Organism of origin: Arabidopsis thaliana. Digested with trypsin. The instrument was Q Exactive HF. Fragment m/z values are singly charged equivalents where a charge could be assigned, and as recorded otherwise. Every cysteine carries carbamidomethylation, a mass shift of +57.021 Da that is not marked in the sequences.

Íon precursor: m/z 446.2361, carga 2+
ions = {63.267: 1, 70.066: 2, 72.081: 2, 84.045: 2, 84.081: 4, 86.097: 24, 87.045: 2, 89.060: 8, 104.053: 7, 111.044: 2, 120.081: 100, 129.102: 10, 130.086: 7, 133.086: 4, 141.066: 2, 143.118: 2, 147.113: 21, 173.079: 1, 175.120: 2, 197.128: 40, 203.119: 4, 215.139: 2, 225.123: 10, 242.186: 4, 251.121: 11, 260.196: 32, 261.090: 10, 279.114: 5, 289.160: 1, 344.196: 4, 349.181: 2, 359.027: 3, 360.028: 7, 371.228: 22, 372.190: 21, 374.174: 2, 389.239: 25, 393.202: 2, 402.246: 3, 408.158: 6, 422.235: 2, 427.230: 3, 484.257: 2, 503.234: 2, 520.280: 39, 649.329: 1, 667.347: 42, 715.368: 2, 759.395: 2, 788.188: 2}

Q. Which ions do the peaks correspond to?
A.
mz,ion
147.113,y(1)+
260.196,y(2)+
389.239,y(3)+
520.280,y(4)+
667.347,y(5)+
225.123,b(2)+
372.190,b(3)+
503.234,b(4)+
129.102,y(1)-H2O+
130.086,y(1)-NH3+
242.186,y(2)-H2O+
371.228,y(3)-H2O+
84.045,a(1)+
197.128,a(2)+
344.196,a(3)+
251.121,internal-FM-CO
261.090,internal-ME
279.114,internal-FM
374.174,internal-MEL
408.158,internal-FME
84.081,immonium K-NH3
86.097,immonium L/I
104.053,immonium M
120.081,immonium F

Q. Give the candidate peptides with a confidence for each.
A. [-17.0265]-QLFMELK - 99%

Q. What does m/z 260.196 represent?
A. m/z 260.196 is labelled y(2)+, which refers to the last 2 residues (LK), charge 1+.

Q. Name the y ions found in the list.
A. y1, y2, y3, y4 and y5.

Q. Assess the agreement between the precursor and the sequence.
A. Since the calculated m/z is 446.2359, the error works out to +0.5 ppm.